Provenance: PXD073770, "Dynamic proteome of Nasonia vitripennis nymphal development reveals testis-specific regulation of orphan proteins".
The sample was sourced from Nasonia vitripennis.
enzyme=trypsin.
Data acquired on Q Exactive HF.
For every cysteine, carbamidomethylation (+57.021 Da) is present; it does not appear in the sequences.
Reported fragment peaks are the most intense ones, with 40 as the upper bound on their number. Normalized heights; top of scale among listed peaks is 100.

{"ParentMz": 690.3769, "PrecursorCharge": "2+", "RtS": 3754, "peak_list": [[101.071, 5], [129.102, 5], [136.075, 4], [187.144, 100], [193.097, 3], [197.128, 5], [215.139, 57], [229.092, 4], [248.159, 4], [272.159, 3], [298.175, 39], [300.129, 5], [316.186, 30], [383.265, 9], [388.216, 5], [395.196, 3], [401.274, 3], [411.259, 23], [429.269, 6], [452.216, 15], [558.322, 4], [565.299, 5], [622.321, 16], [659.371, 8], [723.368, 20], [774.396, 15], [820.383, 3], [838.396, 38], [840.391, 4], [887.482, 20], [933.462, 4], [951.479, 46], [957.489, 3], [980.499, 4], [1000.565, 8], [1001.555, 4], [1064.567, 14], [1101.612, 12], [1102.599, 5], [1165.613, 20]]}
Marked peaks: 129.102 [y1-H2O], 187.144 [a2], 197.128 [b2-H2O], 215.139 [b2], 248.159 [y2], 272.159 [TGI internal], 298.175 [b3-H2O], 316.186 [b3], 388.216 [y4-CH4SO], 395.196 [y3], 401.274 [a4], 411.259 [b4-H2O], 429.269 [b4], 452.216 [y4], 558.322 [y6-CH4SO], 565.299 [y5], 622.321 [y6], 659.371 [y7-CH4SO], 723.368 [y7], 774.396 [y8-CH4SO], 820.383 [y8-H2O], 838.396 [y8], 887.482 [y9-CH4SO], 933.462 [y9-H2O], 951.479 [y9], 1000.565 [y10-CH4SO], 1064.567 [y10], 1101.612 [y11-CH4SO], 1165.613 [y11]
Plausible peptides:
  TLTIIDTGIGM[Oxidation]TK (very high, 99%)
Elemental formula: C59H106N14O21S; Backbone bonds with an ion: 10 of 12; Source protein: Heat shock protein 83 (A0A7M7GKI1); Residues: 87-99